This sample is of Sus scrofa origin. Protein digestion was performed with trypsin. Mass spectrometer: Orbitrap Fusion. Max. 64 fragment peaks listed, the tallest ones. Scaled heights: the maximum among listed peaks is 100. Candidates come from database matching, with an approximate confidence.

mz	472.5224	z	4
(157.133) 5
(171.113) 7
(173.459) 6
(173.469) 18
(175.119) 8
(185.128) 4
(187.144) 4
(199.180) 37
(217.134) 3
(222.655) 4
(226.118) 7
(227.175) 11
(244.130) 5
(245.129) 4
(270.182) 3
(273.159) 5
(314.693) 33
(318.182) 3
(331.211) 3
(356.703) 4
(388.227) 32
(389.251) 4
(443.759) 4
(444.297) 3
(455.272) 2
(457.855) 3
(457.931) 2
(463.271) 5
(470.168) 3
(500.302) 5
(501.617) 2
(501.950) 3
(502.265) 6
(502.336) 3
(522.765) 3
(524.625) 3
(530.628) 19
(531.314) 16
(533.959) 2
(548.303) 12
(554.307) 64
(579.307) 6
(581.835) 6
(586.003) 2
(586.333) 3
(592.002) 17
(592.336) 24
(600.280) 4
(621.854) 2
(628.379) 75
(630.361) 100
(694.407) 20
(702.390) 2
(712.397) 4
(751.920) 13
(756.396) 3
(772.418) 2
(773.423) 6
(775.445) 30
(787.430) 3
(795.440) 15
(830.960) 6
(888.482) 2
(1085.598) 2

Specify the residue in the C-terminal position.
R (arginine).

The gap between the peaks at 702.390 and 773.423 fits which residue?
They sit 71.033 apart, and that matches alanine (A) (residue mass 71.037).

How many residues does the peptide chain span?
Residues: 16.

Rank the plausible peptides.
ILASDKPYILAEELRR
Reliability: 0.99
Next best: n/a

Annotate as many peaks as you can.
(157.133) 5 internal LA-28
(171.113) 7 ?
(173.459) 6 ?
(173.469) 18 ?
(175.119) 8 y1
(185.128) 4 internal LA
(187.144) 4 ?
(199.180) 37 a2
(217.134) 3 ?
(222.655) 4 y3^2+
(226.118) 7 ?
(227.175) 11 b2
(244.130) 5 internal DK
(245.129) 4 ?
(270.182) 3 ?
(273.159) 5 ?
(314.693) 33 ?
(318.182) 3 ?
(331.211) 3 ?
(356.703) 4 ?
(388.227) 32 y9^3+
(389.251) 4 ?
(443.759) 4 y7^2+
(444.297) 3 ?
(455.272) 2 ?
(457.855) 3 ?
(457.931) 2 ?
(463.271) 5 y11^3+
(470.168) 3 ?
(500.302) 5 y8^2+
(501.617) 2 y12^3+
(501.950) 3 y12^3+ 13C
(502.265) 6 ?
(502.336) 3 ?
(522.765) 3 ?
(524.625) 3 ?
(530.628) 19 y13^3+
(531.314) 16 ?
(533.959) 2 ?
(548.303) 12 ?
(554.307) 64 y14^3+
(579.307) 6 ?
(581.835) 6 y9^2+
(586.003) 2 ?
(586.333) 3 ?
(592.002) 17 y15^3+
(592.336) 24 y15^3+ 13C
(600.280) 4 ?
(621.854) 2 y10-17^2+
(628.379) 75 ?
(630.361) 100 y10^2+
(694.407) 20 y11^2+
(702.390) 2 y5
(712.397) 4 ?
(751.920) 13 y12^2+
(756.396) 3 y6-17
(772.418) 2 ?
(773.423) 6 y6
(775.445) 30 ?
(787.430) 3 ?
(795.440) 15 y13^2+
(830.960) 6 y14^2+
(888.482) 2 b8
(1085.598) 2 ?

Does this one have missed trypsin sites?
Uncut after R15; total 1.

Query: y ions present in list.
y1, y3, y5, y6, y7, y8, y9, y10, y11, y12, y13, y14 and y15.